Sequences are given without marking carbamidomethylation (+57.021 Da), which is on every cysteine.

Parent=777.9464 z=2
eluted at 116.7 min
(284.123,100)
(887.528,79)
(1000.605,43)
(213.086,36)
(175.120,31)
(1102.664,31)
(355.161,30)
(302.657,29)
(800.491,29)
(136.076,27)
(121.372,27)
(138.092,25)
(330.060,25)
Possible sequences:
  VPDAATLSSALAVLAR (prob. 90%)
Calculated mass: 1553.8777 Da
Precursor mass error: +0.3 ppm
Bonds covered: 4 of 15
Observed mass: 1553.878 Da
Stretches of unproven order: V1-T6, S9-A15
Peak assignments:
(284.123,100) int. PDA
(887.528,79) y_9+
(1000.605,43) y_10+
(213.086,36) none
(175.120,31) y_1+
(1102.664,31) none
(355.161,30) int. PDAA
(302.657,29) none
(800.491,29) y_8+
(136.076,27) none
(121.372,27) none
(138.092,25) none
(330.060,25) none

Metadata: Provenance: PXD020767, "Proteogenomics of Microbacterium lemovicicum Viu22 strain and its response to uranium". In terms of species, the sample is from Microbacterium sp. LEw-1055. Recorded for this sample: strain: Viu22. The digestion used trypsin. Instrument of acquisition: Q Exactive HF.